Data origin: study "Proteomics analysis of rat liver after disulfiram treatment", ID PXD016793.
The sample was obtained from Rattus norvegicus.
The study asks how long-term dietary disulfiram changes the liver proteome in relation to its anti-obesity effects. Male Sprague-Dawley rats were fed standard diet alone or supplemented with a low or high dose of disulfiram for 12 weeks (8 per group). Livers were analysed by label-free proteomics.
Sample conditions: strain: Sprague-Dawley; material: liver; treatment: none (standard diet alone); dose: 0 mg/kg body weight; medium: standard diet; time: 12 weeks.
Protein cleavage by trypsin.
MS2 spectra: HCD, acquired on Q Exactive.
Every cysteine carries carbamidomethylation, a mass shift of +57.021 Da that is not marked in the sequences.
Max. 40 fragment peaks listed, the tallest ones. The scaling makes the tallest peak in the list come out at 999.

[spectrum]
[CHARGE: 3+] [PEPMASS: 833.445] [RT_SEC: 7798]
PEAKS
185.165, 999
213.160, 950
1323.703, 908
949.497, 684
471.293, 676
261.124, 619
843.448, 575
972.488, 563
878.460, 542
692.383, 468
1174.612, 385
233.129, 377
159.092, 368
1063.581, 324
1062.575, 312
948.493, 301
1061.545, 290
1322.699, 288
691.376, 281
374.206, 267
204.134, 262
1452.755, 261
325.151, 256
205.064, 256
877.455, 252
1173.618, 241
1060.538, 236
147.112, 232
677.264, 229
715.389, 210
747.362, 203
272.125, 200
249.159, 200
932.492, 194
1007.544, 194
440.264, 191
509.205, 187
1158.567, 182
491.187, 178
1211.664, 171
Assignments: y1 = 147.112; y10 = 1211.664; y17(2+) = 1007.544; b3 = 272.125; b17(2+) = 877.455; y16-17(2+) = 948.493; b4-18 = 325.151
Assignment: EAAAAATAEFLQLHLESVEELKK
Chance of being right: 0.60
Close rivals: anything else - 0.40
Neutral mass: 2497.313 Da